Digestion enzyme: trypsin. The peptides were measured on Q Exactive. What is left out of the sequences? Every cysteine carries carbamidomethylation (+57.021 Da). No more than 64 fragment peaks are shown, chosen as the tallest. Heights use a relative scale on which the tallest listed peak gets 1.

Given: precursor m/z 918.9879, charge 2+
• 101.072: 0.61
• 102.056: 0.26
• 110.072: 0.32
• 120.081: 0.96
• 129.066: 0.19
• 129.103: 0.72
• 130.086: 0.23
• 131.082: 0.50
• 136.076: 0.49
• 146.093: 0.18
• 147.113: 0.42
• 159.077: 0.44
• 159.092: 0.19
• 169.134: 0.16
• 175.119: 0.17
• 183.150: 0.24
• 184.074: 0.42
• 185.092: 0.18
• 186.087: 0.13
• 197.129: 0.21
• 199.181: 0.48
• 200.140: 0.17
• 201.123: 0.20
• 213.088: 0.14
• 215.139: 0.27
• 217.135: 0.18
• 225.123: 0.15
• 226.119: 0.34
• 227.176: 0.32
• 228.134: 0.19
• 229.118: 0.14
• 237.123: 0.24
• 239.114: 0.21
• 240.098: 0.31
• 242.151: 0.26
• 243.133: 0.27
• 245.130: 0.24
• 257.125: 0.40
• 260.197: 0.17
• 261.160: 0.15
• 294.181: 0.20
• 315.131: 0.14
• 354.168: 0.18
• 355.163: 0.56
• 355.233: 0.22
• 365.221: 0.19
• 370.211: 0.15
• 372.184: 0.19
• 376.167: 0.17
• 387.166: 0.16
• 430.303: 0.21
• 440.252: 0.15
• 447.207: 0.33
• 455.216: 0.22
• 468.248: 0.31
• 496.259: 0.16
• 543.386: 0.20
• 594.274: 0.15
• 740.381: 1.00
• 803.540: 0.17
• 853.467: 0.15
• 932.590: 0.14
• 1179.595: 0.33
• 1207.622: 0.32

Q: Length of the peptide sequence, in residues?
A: A total of 15 residues.

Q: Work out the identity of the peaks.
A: 101.072: Imm-Q, 102.056: Imm-E, 120.081: Imm-F, 129.103: y1-H2O, 130.086: y1-NH3, 147.113: y1, 199.181: a2, 227.176: b2, 294.181: y2, 355.163: int PQE, 355.233: b3, 365.221: y3, 370.211: int LQQ, 376.167: int PFM, 447.207: int PFMA, 468.248: int PQEI, 496.259: y4, 594.274: int PFMAF, 740.381: y6, 853.467: y7, 1207.622: y10

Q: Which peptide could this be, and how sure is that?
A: LLQQFPQEIPFMAFK (confidence 99%)

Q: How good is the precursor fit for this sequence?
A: The calculated m/z is 918.9895, so the error is -1.7 ppm.